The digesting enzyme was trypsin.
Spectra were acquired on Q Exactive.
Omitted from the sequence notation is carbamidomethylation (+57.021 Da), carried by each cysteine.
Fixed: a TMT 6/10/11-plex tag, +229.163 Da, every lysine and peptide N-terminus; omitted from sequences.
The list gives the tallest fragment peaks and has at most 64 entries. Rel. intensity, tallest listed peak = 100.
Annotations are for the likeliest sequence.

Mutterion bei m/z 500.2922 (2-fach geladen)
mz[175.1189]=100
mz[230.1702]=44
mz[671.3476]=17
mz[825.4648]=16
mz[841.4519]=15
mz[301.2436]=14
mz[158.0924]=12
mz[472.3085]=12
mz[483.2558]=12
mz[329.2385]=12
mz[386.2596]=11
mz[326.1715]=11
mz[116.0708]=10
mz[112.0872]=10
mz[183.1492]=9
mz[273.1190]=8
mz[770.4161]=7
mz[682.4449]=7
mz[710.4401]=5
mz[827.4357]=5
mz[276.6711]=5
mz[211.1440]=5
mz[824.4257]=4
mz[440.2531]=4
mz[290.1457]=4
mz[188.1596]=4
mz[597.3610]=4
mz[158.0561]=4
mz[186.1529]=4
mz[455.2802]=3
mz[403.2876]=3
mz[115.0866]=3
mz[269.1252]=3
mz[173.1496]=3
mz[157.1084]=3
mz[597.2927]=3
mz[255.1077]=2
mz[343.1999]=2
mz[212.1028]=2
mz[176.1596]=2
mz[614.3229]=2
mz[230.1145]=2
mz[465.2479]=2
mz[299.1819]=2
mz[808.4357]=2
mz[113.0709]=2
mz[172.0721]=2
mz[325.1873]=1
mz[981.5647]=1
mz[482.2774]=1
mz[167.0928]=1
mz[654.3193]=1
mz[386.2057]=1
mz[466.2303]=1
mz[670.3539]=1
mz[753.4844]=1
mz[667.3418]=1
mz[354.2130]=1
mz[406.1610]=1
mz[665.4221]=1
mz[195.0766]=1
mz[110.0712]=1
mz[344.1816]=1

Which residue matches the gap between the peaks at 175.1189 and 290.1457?
The distance between the peaks is 115.0268, which fits the residue mass of aspartate (D), 115.0269.

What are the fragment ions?
m/z 112.0872: R-NH3 immonium
m/z 157.1084: y1-H2O
m/z 158.0924: y1-NH3
m/z 172.0721: int GN
m/z 175.1189: y1
m/z 183.1492: int PL-CO
m/z 211.1440: int PL
m/z 212.1028: int NP
m/z 230.1702: whole tag
m/z 269.1252: int GNP
m/z 273.1190: y2-NH3
m/z 290.1457: y2
m/z 301.2436: a1
m/z 325.1873: int NPL
m/z 326.1715: int PLD
m/z 329.2385: b1
m/z 386.2057: y3-NH3
m/z 386.2596: b2
m/z 472.3085: a3
m/z 482.2774: y4-H2O
m/z 483.2558: y4-NH3
m/z 597.2927: y5-NH3
m/z 597.3610: b4
m/z 614.3229: y5
m/z 654.3193: y6-NH3
m/z 671.3476: y6
m/z 682.4449: a5
m/z 710.4401: b5
m/z 808.4357: b6-NH3
m/z 825.4648: b6

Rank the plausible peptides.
{"VGNPLDR": "95%"}

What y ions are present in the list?
y1, y2, y5 and y6.

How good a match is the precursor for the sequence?
The error is -1.3 ppm, given a calculated m/z of 500.2929.